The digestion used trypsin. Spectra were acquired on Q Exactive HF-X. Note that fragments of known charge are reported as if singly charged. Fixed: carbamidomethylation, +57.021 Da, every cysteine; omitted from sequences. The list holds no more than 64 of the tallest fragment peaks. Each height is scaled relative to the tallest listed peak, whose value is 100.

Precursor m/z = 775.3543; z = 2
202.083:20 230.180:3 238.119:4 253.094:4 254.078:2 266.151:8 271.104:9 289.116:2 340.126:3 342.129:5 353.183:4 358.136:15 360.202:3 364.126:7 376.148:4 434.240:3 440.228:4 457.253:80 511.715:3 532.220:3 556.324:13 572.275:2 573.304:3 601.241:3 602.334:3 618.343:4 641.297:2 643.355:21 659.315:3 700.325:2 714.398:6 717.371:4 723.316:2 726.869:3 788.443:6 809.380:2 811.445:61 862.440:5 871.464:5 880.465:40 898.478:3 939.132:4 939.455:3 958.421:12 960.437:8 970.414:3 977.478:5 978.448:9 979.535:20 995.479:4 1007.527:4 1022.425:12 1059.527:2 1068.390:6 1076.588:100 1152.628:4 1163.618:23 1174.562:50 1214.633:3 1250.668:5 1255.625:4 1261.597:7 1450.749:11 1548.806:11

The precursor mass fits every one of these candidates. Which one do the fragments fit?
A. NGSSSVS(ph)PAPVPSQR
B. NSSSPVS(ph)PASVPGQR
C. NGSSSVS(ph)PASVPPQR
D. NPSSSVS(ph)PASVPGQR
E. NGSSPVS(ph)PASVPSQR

Which one? B, NSSSPVS(ph)PASVPGQR. How many b and y ions match? 0 for A, 13 for B, 0 for C, 8 for D and 0 for E.

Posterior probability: 99%
What each peak is:
1076.588: y11-H3PO4
457.253: y4
811.445: y8
1174.562: y11
880.465: y9-H3PO4
1163.618: y12-H3PO4
643.355: y6
979.535: y10-H3PO4
202.083: b2
358.136: b4-H2O
556.324: y5
271.104: b3-H2O
978.448: y9
960.437: y9-H2O
1261.597: y12
364.126: internal PVS(ph)
714.398: y7
1250.668: y13-H3PO4
995.479: b11-H3PO4
440.228: y4-NH3
376.148: b4
532.220: internal PVS(ph)PA
360.202: y3
289.116: b3
641.297: b7-H3PO4
809.380: b9-H3PO4
572.275: b6